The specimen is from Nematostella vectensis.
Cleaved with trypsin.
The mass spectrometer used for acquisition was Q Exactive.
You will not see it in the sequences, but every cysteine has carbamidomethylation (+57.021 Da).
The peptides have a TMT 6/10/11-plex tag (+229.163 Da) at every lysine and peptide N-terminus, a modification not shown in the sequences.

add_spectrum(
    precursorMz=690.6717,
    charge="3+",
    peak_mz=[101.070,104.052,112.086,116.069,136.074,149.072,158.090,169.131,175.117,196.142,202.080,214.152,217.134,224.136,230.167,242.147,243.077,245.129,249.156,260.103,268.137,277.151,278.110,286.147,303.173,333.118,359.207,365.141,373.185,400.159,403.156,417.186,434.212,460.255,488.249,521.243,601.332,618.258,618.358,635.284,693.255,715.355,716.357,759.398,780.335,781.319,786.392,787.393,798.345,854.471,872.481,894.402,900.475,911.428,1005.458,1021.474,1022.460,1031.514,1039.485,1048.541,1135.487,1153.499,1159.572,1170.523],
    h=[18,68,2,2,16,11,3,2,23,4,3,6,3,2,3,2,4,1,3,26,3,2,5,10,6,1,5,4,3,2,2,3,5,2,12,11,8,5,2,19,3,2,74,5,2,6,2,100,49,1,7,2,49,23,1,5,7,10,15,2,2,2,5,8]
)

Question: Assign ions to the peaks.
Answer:
y_1 +R 175.117
y_2 +Q 303.173
y_3 +M 434.212
y_4 +S 521.243
y_5 +N 635.284
y_6 +Y 798.345
y_7 +I 911.428
y_8 +Q 1039.485
y_9 +M 1170.523
b_1 +E 359.207
b_2 +E 488.249
b_3 +L 601.332
b_4 +D 716.357
b_5 +A 787.393
b_6 +I 900.475
b_7 +M 1031.514
b_8 +Q 1159.572
y_1-NH3 158.090
y_2-NH3 286.147
y_3-NH3 417.186
y_5-NH3 618.258
y_6-H2O 780.335
y_6-NH3 781.319
y_7-NH3 894.402
y_8-H2O 1021.474
y_8-NH3 1022.460
y_9-NH3 1153.499
a_2 460.255
a_5 759.398
a_6 872.481
internal-NS 202.080
internal-QI-CO 214.152
internal-IM-CO 217.134
internal-QI 242.147
internal-IM 245.129
internal-IY-CO 249.156
internal-MQ 260.103
internal-IY 277.151
internal-YN 278.110
internal-NSM 333.118
internal-YNS 365.141
internal-IMQ 373.185
Q immonium 101.070
M immonium 104.052
R-NH3 immonium 112.086
Y immonium 136.074
tag ion 230.167

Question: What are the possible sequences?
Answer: EELDAIMQIYNSMQR
P(correct): 0.99
Alternatives: none

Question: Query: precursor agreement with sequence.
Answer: From the calculated m/z, 690.6781, an error of -9.3 ppm follows.